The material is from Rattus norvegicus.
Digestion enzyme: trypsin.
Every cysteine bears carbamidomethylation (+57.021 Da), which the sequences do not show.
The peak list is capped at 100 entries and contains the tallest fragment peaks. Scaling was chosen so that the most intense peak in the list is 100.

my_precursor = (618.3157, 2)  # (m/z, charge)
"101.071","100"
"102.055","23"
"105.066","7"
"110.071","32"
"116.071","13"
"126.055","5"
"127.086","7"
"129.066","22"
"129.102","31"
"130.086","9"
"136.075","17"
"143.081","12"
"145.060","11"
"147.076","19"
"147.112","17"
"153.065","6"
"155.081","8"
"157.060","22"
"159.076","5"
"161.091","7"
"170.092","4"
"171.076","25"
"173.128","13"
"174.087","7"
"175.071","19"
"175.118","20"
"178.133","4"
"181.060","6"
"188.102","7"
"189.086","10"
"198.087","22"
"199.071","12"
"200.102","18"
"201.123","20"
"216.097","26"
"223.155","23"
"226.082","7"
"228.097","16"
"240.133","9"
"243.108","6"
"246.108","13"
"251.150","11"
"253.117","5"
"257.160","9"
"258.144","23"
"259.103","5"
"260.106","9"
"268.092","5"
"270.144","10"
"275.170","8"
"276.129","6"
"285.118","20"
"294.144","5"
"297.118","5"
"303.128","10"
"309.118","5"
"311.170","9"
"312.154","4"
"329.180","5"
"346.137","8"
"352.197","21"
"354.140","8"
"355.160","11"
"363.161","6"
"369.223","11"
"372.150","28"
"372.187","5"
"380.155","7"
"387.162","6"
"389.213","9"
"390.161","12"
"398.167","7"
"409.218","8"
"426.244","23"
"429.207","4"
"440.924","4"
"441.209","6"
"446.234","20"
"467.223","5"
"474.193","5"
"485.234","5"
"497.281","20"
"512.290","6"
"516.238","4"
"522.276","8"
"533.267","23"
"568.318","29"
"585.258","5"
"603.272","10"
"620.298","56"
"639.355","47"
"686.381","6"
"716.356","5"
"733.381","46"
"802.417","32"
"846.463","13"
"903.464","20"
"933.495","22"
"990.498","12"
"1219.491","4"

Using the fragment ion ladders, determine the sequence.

Charge 2+ and m/z 618.3157 put the neutral mass of the precursor at 1234.617 Da.

y ladder, starting at 19.018 for water plus a proton, read from the C-terminus:
y1 147.112: +128.094 = K
y2 275.170: +128.058 = Q
y3 389.213: +114.043 = N
y4 446.234: +57.021 = G
y5 533.267: +87.033 = S
y6 620.298: +87.031 = S
y7 733.381: +113.083 = L/I
y8 846.463: +113.082 = L/I
y9 933.495: +87.032 = S
Remainder from the last y ion to MH+: 302.13 = an unread stretch

From the N-terminus, the b series, with one proton (1.007) as its origin:
b2 175.071: +174.064 = possibly S + S
b3 303.128: +128.057 = Q
b4 390.161: +87.033 = S

Sequence with mass gaps: {174.064}QSLLSSGNQK. Any L could be I.

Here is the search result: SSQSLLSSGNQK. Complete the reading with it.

SS accounts for the 174.064 gap (calc. 174.064).
Calculated mass 1234.615 Da; observed 1234.617 Da.

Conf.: 0.99
Marked peaks: y1 (147.112), y2 (275.170), y3 (389.213), y4 (446.234), y5 (533.267), y6 (620.298), y7 (733.381), y8 (846.463), y9 (933.495), b2 (175.071), b3 (303.128), b4 (390.161), y1-H2O (129.102), y1-NH3 (130.086), y2-H2O (257.160), y2-NH3 (258.144), y3-NH3 (372.187), y4-NH3 (429.207), y5-NH3 (516.238), y6-NH3 (603.272), y7-NH3 (716.356), y10-H2O^2 (522.276), b2-H2O (157.060), b3-H2O (285.118), b4-H2O (372.150), b5-H2O (485.234), a2 (147.076), SGN internal (259.103), QSL-H2O internal (311.170), QSL internal (329.180), SSGN internal (346.137), SGNQ internal (387.162), imm Q (101.071)